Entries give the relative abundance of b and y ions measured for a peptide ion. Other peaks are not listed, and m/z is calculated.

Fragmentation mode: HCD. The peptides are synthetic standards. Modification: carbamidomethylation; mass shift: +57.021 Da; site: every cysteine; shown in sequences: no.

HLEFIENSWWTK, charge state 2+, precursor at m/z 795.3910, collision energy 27
147.113 21 y1
248.160 16 y2
251.150 100 b2
380.193 17 b3
434.240 14 y3
527.261 9 b4
620.319 9 y4
640.345 10 b5
769.388 10 b6
821.394 9 y6
883.431 9 b7
950.437 17 y7
970.463 12 b8
1063.521 16 y8
1156.542 13 b9
1210.589 26 y9
1339.632 67 y10
1342.621 9 b10
1452.716 17 y11

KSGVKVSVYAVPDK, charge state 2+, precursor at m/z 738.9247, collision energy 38
147.113 32 y1
216.134 4 b2
262.140 42 y2
273.156 2 b3
359.193 100 y3
372.224 7 b4
458.261 6 y4
500.319 8 b5
510.298 2 b10++
529.298 3 y5
599.388 5 b6
686.420 4 b7
692.361 3 y6
785.488 5 b8
878.462 3 y8
948.551 4 b9
977.530 2 y9
1019.588 13 b10
1105.625 2 y10
1118.657 8 b11

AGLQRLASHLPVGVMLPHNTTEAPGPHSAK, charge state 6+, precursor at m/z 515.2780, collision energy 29
129.066 11 b2
147.113 5 y1
218.150 2 y2
242.150 3 b3
263.658 2 b5++
270.150 7 y5++
298.661 2 y6++
305.182 7 y3
312.179 4 b9+++
320.200 1 b6++
347.188 100 y7++
349.873 5 b10+++
382.224 4 b11+++
382.706 21 y8++
434.254 2 b13+++
442.241 3 y4
447.227 1 y9++
449.553 5 y13+++
467.764 55 b9++
481.904 22 y14+++
497.751 2 y10++
519.599 6 y15+++
524.307 58 b10++
526.310 2 b5
539.294 16 y5
548.275 2 y11++
563.279 9 y16+++
572.833 10 b11++
596.315 19 y6
605.297 3 y12++
615.309 6 y18+++
622.367 7 b12++
648.332 3 y19+++
650.878 29 b13++
673.826 7 y13++
680.683 30 y20+++
693.368 54 y7
698.386 2 b20+++
700.412 13 b14++
710.431 3 b7
718.377 2 y21+++
722.352 28 y14++
764.405 8 y8
765.932 5 b15++
775.083 5 b22+++
778.894 5 y15++
797.463 8 b8
844.415 11 y16++
893.448 4 y9
922.460 16 y18++
934.522 4 b9
971.994 3 y19++
994.495 3 y10
1047.606 6 b10
1095.543 2 y11
1209.586 2 y12
1443.698 2 y14

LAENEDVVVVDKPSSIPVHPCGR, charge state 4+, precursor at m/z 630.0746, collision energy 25
185.128 62 b2
245.116 1 y4++
313.645 7 y5++
314.171 14 b3
402.873 4 y11+++
411.706 27 y7++
428.214 4 b4
445.571 8 y12+++
483.914 4 y13+++
489.224 20 y4
516.937 14 y14+++
549.959 19 y15+++
555.280 2 y10++
557.257 5 b5
582.982 31 y16+++
603.806 22 y11++
616.005 12 y17+++
654.347 35 y18+++
667.854 8 y12++
697.362 27 y19+++
725.351 12 y6
725.367 12 y13++
735.376 50 y20+++
774.901 17 y14++
778.390 100 y21+++
802.069 45 y22+++
822.404 22 y7
824.435 23 y15++
870.420 2 b8
873.970 18 y16++
923.504 7 y17++
969.489 3 b9
981.017 4 y18++

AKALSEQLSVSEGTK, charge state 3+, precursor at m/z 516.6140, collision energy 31
147.113 6 y1
200.139 10 b2
248.160 5 y2
261.132 2 y5++
271.176 3 b3
300.671 4 b6++
305.182 19 y3
310.666 2 y6++
354.182 2 y7++
364.701 6 b7++
384.261 9 b4
410.724 1 y8++
421.243 2 b8++
434.225 11 y4
464.759 3 b9++
471.293 5 b5
474.753 1 y9++
521.257 72 y5
539.275 2 y10++
600.335 12 b6
620.325 42 y6
701.365 1 b14++
707.357 100 y7
728.394 39 b7
738.899 1 y14++
820.441 27 y8
841.478 7 b8
928.510 3 b9
948.500 2 y9

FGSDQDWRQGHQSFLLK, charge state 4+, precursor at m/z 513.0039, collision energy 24
147.113 6 y1
205.097 10 b2
260.197 1 y2
292.129 1 b3
368.224 1 y6++
373.281 1 y3
407.156 2 b4
436.753 1 y7++
438.859 2 b11+++
465.264 1 y8++
467.258 34 y11+++
481.545 1 b12+++
505.600 1 y12+++
510.555 1 b13+++
520.349 1 y4
529.293 1 y9++
535.215 1 b5
548.286 7 y13+++
559.578 1 b14+++
586.629 6 y14+++
607.381 2 y5
615.639 50 y15+++
634.647 100 y16+++
650.242 6 b6
657.784 2 b11++
700.383 3 y11++
735.440 2 y6
757.897 2 y12++
765.329 1 b13++
838.864 1 b14++
879.440 2 y14++
895.406 3 b15++

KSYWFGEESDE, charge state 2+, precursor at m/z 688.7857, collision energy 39
148.060 100 y1
216.134 8 b2
263.087 73 y2
350.119 2 y3
379.198 8 b3
385.187 2 b6++
479.162 2 y4
565.277 11 b4
712.345 9 b5
769.367 5 b6
812.294 1 y7
898.409 6 b7
1027.452 2 b8
1114.484 1 b9

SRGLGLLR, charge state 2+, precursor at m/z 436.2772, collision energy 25
175.119 100 y1
244.140 22 b2
288.203 7 y2
292.679 3 b6++
301.162 3 b3
349.221 4 b7++
392.761 6 y7++
401.287 3 y3
414.246 9 b4
458.309 25 y4
471.267 5 b5
571.393 8 y5
584.352 50 b6
628.414 78 y6
697.436 81 b7

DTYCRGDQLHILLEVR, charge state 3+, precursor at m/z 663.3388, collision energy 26
175.119 9 y1
217.082 8 b2
274.187 67 y2
403.230 3 y3
440.274 32 y7++
496.816 2 y8++
498.696 6 b8++
516.314 20 y4
555.238 2 b9++
560.846 12 y9++
623.767 100 b10++
629.398 66 y5
680.309 46 b11++
736.851 28 b12++
742.482 58 y6
804.936 3 y13++
857.914 58 b14++
868.325 23 b7
879.541 17 y7
886.467 10 y14++
996.384 12 b8
1109.468 35 b9

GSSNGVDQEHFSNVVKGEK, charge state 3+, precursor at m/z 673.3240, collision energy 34
145.061 29 b2
147.113 32 y1
232.093 3 b3
276.155 10 y2
333.177 75 y3
461.272 45 y4
560.340 29 y5
572.809 25 y10++
637.330 13 y11++
659.409 8 y6
701.360 19 y12++
758.873 100 y13++
773.452 14 y7
808.407 24 y14++
836.918 70 y15++
860.484 38 y8
893.940 22 y16++
937.456 12 y17++
1007.552 30 y9
1144.611 21 y10
1273.654 7 y11

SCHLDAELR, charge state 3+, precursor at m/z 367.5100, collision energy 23
175.119 36 y1
244.645 13 y4++
249.610 9 b4++
288.203 100 y2
307.124 60 b5++
342.642 9 b6++
358.701 26 y6++
385.129 32 b3
417.246 62 y3
427.230 37 y7++
488.283 53 y4
507.245 63 y8++
603.310 31 y5
613.240 27 b5
684.277 17 b6
716.394 12 y6